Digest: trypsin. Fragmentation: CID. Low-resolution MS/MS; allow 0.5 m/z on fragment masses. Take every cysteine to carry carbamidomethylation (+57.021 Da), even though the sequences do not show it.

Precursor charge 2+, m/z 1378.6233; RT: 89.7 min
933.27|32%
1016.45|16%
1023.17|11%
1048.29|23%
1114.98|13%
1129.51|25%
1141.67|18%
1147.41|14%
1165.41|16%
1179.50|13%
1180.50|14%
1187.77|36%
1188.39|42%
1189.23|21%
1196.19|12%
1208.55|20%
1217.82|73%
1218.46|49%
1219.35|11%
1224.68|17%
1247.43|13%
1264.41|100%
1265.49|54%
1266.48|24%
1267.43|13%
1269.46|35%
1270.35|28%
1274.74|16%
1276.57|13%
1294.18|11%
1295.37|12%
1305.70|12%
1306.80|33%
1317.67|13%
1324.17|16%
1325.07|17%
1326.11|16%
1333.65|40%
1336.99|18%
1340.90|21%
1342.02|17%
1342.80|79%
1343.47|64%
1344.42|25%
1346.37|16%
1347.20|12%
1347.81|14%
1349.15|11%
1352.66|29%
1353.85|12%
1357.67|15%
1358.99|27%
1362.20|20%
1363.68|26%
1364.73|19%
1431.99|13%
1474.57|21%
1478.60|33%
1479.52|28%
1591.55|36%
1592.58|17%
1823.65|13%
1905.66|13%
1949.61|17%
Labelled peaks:
933.27 y9+
1048.29 y10+
1264.41 y12+
1478.60 y14+
1591.55 y15+
1188.39 y22++
1269.46 y23++
1165.41 b10+
1823.65 b16+
1247.43 y12-NH3+
1147.41 b10-H2O+
1474.57 b13-H2O+
1265.49 y12+ M+1
1479.52 y14+ M+1
1592.58 y15+ M+1
Suggested sequence: MSYPETVDEILDVSEDEGDELVGSK (prob. 90%)
Modifications: none; Chemical formula: C116H182N26O49S; Theoretical neutral mass: 2755.2270 Da; Share of listed intensity explained: 31%; Bond coverage: 7 of 24; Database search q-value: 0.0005; Precursor neutral mass: 2755.232 Da; Residues whose order the peaks leave open: M1-S2, P4-I10, D12-V13, S14-E15, E17-K25